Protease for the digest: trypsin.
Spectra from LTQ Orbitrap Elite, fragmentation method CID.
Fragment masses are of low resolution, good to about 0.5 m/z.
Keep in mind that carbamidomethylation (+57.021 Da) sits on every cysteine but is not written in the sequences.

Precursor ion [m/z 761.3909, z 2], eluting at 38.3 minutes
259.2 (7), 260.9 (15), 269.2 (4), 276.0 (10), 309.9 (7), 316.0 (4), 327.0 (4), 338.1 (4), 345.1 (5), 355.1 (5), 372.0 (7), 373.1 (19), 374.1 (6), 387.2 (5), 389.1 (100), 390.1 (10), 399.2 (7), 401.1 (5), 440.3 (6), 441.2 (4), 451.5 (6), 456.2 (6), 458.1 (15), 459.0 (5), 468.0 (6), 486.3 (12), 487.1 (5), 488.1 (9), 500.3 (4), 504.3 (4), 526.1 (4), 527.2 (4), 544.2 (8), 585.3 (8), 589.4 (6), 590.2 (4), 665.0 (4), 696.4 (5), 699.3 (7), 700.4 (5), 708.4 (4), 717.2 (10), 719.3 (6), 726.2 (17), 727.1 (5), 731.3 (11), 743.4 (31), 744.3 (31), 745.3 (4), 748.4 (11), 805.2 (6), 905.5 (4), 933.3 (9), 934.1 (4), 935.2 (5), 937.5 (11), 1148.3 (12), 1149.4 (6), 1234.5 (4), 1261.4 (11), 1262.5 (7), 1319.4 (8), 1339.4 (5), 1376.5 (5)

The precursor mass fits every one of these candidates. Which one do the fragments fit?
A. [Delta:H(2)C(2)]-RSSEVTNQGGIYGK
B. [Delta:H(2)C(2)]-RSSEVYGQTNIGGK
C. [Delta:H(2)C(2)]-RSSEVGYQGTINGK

It is B, [Delta:H(2)C(2)]-RSSEVYGQTNIGGK.

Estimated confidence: strong
Matched peaks:
260.9  y3
488.1  y5
589.4  y6
717.2  y7
937.5  y9
1339.4  y13
486.3  b4
585.3  b5
748.4  b6
805.2  b7
933.3  b8
1148.3  b10
1261.4  b11
699.3  y7-H2O
1234.5  y12-H2O
468.0  b4-H2O
731.3  b6-NH3
458.1  a4
487.1  b4 isotope
934.1  b8 isotope
1149.4  b10 isotope
1262.5  b11 isotope